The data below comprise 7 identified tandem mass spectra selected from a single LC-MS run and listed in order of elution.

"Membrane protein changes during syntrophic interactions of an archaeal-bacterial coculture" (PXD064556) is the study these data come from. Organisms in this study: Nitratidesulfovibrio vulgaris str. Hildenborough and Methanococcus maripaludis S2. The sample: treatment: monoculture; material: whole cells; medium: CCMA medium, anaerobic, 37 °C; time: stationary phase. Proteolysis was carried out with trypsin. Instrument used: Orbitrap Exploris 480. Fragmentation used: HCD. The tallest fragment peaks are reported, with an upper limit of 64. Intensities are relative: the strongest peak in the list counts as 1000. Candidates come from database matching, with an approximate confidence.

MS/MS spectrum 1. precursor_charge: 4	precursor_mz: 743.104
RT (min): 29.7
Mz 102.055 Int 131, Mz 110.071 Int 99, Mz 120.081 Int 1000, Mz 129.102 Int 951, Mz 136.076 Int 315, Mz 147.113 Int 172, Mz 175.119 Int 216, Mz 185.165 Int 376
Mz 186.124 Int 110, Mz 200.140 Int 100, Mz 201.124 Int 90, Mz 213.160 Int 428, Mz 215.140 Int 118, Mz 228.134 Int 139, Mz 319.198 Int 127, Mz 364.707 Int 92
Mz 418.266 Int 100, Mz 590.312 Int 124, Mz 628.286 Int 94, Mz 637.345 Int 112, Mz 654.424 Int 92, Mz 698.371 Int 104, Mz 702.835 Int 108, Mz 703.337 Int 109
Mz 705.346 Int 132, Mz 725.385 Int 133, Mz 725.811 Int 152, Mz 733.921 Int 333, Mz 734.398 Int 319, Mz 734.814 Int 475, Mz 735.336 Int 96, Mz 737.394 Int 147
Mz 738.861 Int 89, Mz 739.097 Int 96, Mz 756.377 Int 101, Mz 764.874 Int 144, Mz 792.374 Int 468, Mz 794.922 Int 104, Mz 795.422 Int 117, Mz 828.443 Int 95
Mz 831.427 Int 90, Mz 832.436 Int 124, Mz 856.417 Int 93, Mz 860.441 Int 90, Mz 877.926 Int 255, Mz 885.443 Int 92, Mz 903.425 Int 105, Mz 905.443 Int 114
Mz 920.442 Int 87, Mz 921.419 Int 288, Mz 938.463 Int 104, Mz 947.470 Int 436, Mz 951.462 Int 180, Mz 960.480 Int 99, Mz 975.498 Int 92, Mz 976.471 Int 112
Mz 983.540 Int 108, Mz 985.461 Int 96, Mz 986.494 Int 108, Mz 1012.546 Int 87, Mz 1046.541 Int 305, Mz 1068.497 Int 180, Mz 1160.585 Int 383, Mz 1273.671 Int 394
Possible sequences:
- IGKINGDFDYYKNPEFFESDSNIEK, probability 0.90
Modified residues: none
Monoisotopic mass: 2968.3767 Da
Bonds covered: 9 of 24
Protein: Chorismate synthase (aroC, Q6LXL7)
Protein positions: 158-182
Organism: Methanococcus maripaludis
Fragment annotation: {"120.08": "immonium F", "129.10": "y1-H2O", "792.37": "y7", "136.08": "immonium Y", "921.42": "y8", "877.93": "b15²⁺", "951.46": "b16²⁺", "1068.50": "y9", "147.11": "y1", "764.87": "b13²⁺", "705.35": "y6", "102.06": "immonium E", "590.31": "y5", "960.48": "b9"}

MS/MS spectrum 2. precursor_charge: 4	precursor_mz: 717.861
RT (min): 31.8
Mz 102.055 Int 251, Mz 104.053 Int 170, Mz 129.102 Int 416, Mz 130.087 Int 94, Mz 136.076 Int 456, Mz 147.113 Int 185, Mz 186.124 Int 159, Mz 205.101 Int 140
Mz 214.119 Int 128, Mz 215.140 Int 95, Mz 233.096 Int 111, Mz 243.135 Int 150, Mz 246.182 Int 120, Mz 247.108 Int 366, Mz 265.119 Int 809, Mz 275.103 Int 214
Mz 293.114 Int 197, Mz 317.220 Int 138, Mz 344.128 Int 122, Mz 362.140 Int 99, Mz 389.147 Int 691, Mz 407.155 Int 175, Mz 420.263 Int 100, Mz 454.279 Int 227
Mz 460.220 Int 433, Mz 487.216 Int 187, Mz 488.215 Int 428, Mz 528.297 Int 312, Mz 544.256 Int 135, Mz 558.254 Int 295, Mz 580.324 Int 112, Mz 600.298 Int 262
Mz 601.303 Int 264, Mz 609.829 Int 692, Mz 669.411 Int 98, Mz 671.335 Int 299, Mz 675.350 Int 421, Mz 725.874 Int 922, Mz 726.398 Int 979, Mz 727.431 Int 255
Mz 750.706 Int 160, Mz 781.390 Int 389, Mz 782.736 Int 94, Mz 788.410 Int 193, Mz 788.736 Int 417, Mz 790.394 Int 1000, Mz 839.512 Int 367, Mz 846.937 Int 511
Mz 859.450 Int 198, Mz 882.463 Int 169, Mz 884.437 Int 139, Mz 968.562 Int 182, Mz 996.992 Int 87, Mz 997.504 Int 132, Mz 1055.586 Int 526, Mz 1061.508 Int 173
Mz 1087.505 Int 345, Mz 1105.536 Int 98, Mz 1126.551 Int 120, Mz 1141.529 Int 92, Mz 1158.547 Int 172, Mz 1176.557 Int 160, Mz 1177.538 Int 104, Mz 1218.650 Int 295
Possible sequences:
- EYNVLKENDALETMYSEIGSKHAVK, probability 0.99
Modified residues: none
Monoisotopic mass: 2867.4011 Da
Bonds covered: 20 of 24
Protein: Large ribosomal subunit protein eL20 (rpl18a, Q6M157)
Protein positions: 23-47
Organism: Methanococcus maripaludis
Fragment annotation: {"790.39": "y14²⁺", "725.87": "y13²⁺", "265.12": "a2", "609.83": "y11²⁺", "389.15": "b3-H2O", "1055.59": "y10", "846.94": "y15²⁺", "136.08": "immonium Y", "488.22": "b4-H2O", "675.35": "y12²⁺", "129.10": "y1-H2O", "781.39": "y14-H2O²⁺", "839.51": "y8", "1087.51": "b9-H2O", "528.30": "y10²⁺", "1218.65": "y11", "601.30": "b5-H2O", "102.06": "a1", "454.28": "y4", "275.10": "b2-H2O", "293.11": "b2", "788.41": "y21³⁺", "487.22": "int KEND", "147.11": "y1", "968.56": "y9", "407.16": "b3", "1061.51": "y19²⁺", "1158.55": "b10-H2O", "104.05": "immonium M", "882.46": "y16²⁺", "1176.56": "b10", "750.71": "y20³⁺", "186.12": "int NV-CO", "243.14": "int LE", "205.10": "int TM-CO", "317.22": "y3", "544.26": "b9-H2O²⁺", "214.12": "int NV", "344.13": "int ETM-H2O", "246.18": "y2", "233.10": "int TM", "420.26": "y8²⁺", "362.14": "int ETM", "669.41": "y6", "215.14": "int LE-CO", "130.09": "y1-NH3", "996.99": "y18²⁺"}

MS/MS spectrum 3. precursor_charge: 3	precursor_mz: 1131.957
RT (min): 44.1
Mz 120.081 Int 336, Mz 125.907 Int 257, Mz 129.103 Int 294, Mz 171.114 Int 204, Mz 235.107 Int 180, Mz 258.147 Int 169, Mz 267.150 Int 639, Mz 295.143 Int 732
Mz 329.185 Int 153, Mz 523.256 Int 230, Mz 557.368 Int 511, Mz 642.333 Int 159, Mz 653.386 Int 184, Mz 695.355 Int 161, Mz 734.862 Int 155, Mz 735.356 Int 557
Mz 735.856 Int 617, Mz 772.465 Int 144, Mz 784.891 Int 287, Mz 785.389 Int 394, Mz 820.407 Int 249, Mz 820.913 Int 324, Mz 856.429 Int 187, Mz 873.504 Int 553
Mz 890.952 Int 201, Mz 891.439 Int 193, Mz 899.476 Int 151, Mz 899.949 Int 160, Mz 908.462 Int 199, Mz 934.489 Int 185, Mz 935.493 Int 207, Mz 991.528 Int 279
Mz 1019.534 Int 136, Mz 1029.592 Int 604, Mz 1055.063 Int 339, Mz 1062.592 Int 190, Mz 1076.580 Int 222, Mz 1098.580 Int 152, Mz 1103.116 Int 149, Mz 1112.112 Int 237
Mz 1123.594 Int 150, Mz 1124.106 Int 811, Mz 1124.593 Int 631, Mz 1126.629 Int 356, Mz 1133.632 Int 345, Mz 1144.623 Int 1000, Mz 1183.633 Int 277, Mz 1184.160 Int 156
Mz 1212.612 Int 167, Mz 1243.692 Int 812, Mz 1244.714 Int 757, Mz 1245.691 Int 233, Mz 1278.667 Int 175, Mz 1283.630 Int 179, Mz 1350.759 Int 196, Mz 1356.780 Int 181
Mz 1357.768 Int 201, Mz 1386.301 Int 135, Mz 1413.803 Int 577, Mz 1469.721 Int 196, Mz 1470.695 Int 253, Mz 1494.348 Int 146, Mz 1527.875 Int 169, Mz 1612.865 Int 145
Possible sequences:
- FFLDTANVEKIKEFNALGLVDGVTTNPSLIK, probability 0.90
Modified residues: none
Monoisotopic mass: 3392.8232 Da
Bonds covered: 13 of 30
Protein: Probable transaldolase (tal, Q6LXP1)
Protein positions: 3-33
Organism: Methanococcus maripaludis
Fragment annotation: {"1144.62": "y11", "1243.69": "y12", "295.14": "b2", "267.15": "a2", "1029.59": "y10", "1413.80": "y14", "873.50": "y8", "557.37": "y5", "1126.63": "y11-H2O", "120.08": "immonium F", "129.10": "y1-H2O", "523.26": "b4", "908.46": "b8", "891.44": "b8-NH3", "934.49": "b16²⁺", "653.39": "y6-H2O", "1356.78": "y13", "1278.67": "b11", "258.15": "int GVT", "772.47": "y7", "1019.53": "b18²⁺"}

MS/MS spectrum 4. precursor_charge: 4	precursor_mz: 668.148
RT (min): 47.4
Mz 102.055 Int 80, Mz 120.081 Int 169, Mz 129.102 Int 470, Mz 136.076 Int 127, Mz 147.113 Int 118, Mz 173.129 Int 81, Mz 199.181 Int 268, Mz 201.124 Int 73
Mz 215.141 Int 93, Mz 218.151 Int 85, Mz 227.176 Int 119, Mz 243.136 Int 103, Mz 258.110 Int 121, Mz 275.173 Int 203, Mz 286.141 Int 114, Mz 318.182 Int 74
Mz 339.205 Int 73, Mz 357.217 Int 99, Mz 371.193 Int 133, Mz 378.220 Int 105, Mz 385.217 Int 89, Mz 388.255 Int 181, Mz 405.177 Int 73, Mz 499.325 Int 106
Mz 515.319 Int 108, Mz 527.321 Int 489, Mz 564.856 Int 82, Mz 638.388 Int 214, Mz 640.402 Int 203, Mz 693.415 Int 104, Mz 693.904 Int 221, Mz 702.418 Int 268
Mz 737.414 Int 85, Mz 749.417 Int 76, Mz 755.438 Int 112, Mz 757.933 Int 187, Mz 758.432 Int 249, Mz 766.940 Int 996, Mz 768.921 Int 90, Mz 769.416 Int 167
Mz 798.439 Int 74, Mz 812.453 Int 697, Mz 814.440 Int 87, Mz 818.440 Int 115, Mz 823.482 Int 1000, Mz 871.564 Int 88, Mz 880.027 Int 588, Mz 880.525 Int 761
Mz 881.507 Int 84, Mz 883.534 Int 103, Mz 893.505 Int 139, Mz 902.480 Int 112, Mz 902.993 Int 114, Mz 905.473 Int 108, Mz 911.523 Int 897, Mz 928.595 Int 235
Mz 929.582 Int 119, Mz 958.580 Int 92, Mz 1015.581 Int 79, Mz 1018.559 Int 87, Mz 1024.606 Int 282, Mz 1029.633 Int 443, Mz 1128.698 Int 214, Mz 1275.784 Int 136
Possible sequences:
- KIDGIIDGVLIEQFVTGKEIIIGAK, probability 0.99
Modified residues: none
Monoisotopic mass: 2668.5415 Da
Bonds covered: 17 of 24
Protein: acetate--CoA ligase (ADP-forming) (acd, Q6M0L7)
Protein positions: 571-595
Organism: Methanococcus maripaludis
Fragment annotation: {"823.48": "y15²⁺", "766.94": "y14²⁺", "911.52": "b9", "880.53": "y16²⁺+i", "812.45": "b8", "880.03": "y16²⁺", "527.32": "b5", "129.10": "y1-H2O", "1029.63": "y10", "1024.61": "b10", "702.42": "y13²⁺", "199.18": "int II-CO", "758.43": "y14-NH3²⁺", "693.90": "y13-NH3²⁺", "638.39": "y12²⁺", "1128.70": "y11", "275.17": "y3", "640.40": "b6", "757.93": "y14-H2O²⁺", "388.26": "y4", "120.08": "immonium F", "893.51": "b9-H2O", "371.19": "int IEQ", "258.11": "int EQ", "227.18": "int II", "147.11": "y1", "286.14": "int IDG", "755.44": "b7", "515.32": "y10²⁺", "499.33": "a5", "378.22": "b7²⁺", "693.42": "y13-H2O²⁺", "883.53": "a9", "243.14": "int IE", "357.22": "b3", "215.14": "int IE-CO", "871.56": "y8", "218.15": "y2", "564.86": "y11²⁺", "102.06": "immonium E", "1015.58": "y19²⁺", "339.21": "b3-H2O", "201.12": "y2-NH3", "405.18": "int EQF"}

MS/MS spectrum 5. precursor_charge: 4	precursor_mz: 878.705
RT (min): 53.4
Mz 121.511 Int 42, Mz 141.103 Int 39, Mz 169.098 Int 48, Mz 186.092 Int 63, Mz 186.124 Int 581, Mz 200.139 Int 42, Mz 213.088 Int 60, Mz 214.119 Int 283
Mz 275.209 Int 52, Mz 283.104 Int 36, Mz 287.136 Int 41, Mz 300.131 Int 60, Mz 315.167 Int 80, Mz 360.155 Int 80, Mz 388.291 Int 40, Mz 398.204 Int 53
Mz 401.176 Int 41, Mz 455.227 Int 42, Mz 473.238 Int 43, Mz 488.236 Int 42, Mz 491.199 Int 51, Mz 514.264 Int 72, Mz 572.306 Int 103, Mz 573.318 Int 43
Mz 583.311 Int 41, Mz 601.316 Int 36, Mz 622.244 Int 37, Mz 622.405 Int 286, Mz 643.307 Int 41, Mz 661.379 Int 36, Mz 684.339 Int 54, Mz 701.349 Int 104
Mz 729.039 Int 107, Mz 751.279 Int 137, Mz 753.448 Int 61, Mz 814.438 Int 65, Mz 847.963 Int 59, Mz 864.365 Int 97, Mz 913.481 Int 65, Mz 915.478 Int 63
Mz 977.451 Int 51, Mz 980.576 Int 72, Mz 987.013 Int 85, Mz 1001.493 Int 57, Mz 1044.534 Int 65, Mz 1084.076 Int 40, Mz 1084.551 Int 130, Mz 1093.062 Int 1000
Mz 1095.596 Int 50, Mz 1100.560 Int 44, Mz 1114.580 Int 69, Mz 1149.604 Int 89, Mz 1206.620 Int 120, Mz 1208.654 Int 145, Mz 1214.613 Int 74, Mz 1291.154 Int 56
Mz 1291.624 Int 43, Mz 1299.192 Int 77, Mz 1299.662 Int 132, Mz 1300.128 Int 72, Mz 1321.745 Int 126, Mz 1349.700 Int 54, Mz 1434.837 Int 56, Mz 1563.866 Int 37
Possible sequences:
- NVTTGVELTGQNLPDFMMEILNNGGLMPHLKK, probability 0.99
Modified residues: none
Monoisotopic mass: 3510.7673 Da
Bonds covered: 23 of 31
Protein: 3-isopropylmalate dehydratase small subunit (leuD, Q6M0Y2)
Protein positions: 131-162
Organism: Methanococcus maripaludis
Fragment annotation: {"1093.06": "y19²⁺", "186.12": "a2", "622.41": "y5", "214.12": "b2", "1208.65": "y11", "751.28": "int PDFMME", "1084.55": "y19-NH3²⁺", "1321.75": "y12", "1206.62": "y21²⁺", "729.04": "y19³⁺", "701.35": "b7", "572.31": "b6", "1149.60": "y20²⁺", "987.01": "y17²⁺", "315.17": "b3", "360.16": "int PDF", "1214.61": "b12", "980.58": "y9", "1044.53": "y18²⁺", "814.44": "b8", "913.48": "y16²⁺", "915.48": "b9", "753.45": "y6", "213.09": "int PD", "300.13": "int GQN", "847.96": "y15²⁺", "1434.84": "y13", "1349.70": "y24²⁺", "398.20": "b4-H2O", "275.21": "y2", "491.20": "int PDFM", "1100.56": "b11", "473.24": "b5", "455.23": "b5-H2O", "287.14": "int TGQ", "388.29": "y3", "1563.87": "y14", "661.38": "y12²⁺"}

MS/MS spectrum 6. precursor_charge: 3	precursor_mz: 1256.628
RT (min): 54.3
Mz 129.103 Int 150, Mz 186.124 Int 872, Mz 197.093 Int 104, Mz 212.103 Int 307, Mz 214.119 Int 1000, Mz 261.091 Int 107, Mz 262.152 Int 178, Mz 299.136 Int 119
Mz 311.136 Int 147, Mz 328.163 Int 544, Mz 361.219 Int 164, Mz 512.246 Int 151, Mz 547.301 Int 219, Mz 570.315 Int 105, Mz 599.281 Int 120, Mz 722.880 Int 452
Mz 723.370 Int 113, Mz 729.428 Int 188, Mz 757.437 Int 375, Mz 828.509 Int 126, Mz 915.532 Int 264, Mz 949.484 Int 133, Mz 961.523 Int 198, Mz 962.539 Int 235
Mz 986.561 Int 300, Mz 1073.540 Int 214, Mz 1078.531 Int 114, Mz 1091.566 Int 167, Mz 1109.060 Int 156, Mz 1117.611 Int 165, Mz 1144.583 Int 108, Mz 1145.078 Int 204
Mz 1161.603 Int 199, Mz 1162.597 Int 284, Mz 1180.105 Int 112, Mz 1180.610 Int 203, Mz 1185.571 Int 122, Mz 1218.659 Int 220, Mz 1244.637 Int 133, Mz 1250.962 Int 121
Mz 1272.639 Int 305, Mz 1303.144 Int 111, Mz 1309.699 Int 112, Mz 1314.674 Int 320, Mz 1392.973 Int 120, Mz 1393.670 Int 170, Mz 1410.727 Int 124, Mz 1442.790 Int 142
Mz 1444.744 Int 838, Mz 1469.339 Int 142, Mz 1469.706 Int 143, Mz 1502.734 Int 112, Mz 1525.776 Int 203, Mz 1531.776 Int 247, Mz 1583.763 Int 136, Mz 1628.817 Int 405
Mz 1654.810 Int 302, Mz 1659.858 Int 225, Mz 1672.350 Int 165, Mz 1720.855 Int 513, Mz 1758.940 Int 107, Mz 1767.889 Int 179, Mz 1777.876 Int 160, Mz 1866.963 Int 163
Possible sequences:
- NVNPSPYMFLLEFDKDVVGASPETMASVQNNILK, probability 0.90
Modified residues: none
Monoisotopic mass: 3766.8586 Da
Bonds covered: 15 of 33
Protein: Anthranilate synthase component 1 (trpE, Q6LYI5)
Protein positions: 216-249
Organism: Methanococcus maripaludis
Fragment annotation: {"214.12": "b2", "186.12": "a2", "1444.74": "y13", "328.16": "b3", "1720.86": "y31²⁺", "722.88": "y13²⁺", "1628.82": "y29²⁺", "212.10": "int NP", "986.56": "y9", "915.53": "y8", "1531.78": "y14", "1659.86": "y16", "1218.66": "y11", "729.43": "y6", "1672.35": "y30²⁺", "1117.61": "y10", "1777.88": "y32²⁺", "512.25": "b5", "129.10": "y1-H2O", "311.14": "b3-NH3", "828.51": "y7", "1250.96": "parent-NH3³⁺", "299.14": "int NPS", "1303.14": "y24²⁺", "1758.94": "y17", "197.09": "b2-NH3"}
Another precursor seems to contribute: MELNGVVIEDTFAEGFPIWVSR (2+), giving b2 261.09, y2 262.15, y3 361.22, y4 547.30, y6 757.44, y8 961.52, y10 1161.60

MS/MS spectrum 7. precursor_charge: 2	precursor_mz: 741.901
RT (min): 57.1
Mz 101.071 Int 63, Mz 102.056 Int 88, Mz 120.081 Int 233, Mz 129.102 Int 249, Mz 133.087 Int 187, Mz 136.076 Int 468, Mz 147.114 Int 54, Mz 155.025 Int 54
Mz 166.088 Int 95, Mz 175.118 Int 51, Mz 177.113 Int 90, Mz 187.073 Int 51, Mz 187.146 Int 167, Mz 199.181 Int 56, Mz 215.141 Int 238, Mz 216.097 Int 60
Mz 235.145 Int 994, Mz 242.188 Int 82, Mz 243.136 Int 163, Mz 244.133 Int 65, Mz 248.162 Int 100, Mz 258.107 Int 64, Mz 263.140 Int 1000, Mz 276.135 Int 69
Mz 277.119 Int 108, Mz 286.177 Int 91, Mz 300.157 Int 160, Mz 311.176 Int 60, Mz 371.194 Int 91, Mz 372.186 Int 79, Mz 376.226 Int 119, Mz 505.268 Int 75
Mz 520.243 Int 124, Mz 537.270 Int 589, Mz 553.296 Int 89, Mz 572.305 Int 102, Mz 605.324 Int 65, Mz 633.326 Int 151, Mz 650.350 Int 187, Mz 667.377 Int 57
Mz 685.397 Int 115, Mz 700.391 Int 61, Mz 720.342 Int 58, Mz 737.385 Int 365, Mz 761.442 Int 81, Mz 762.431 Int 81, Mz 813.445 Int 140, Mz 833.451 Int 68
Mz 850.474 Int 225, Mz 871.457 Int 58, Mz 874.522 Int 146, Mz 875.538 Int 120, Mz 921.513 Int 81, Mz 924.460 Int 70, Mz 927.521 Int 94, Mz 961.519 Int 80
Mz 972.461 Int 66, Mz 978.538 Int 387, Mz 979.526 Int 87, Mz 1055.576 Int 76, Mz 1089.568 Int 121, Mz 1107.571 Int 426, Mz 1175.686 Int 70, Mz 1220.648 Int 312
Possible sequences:
- YVIEGALSIKDQF, probability 0.99
Modified residues: none
Monoisotopic mass: 1481.7766 Da
Bonds covered: 9 of 12
Protein: Methyl-coenzyme M reductase subunit beta (mcrB, Q6LWZ9)
Protein positions: 431-443
Organism: Methanococcus maripaludis
Fragment annotation: {"263.14": "b2", "235.15": "a2", "537.27": "y4", "136.08": "immonium Y", "1107.57": "y10", "978.54": "y9", "737.39": "y6", "1220.65": "y11", "215.14": "int IE-CO", "120.08": "immonium F", "850.47": "y7", "650.35": "y5", "243.14": "int IE", "300.16": "int IEG", "633.33": "b6", "520.24": "y4-NH3", "1089.57": "y10-H2O", "376.23": "b3", "277.12": "y2-NH3", "166.09": "y1", "371.19": "int IEGA", "102.06": "immonium E", "242.19": "int IK", "921.51": "y8", "505.27": "b4", "276.14": "y2-H2O", "833.45": "b8", "258.11": "int EGA", "101.07": "immonium Q", "187.07": "int EG"}